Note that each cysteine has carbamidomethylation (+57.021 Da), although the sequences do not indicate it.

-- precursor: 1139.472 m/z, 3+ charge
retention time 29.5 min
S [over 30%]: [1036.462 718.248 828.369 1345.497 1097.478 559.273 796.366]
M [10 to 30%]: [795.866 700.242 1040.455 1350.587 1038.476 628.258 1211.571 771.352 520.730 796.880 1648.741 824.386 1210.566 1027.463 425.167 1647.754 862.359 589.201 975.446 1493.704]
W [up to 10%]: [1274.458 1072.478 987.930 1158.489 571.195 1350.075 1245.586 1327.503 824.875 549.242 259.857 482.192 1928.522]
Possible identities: none found

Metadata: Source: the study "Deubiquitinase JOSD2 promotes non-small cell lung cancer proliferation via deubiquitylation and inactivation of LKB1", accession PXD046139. The sample material stems from Homo sapiens. Conditions of this sample: material: cell lysate affinity pull-down. Protease for the digest: trypsin. The fragmentation method was HCD, and the measurements were made on Q Exactive Plus.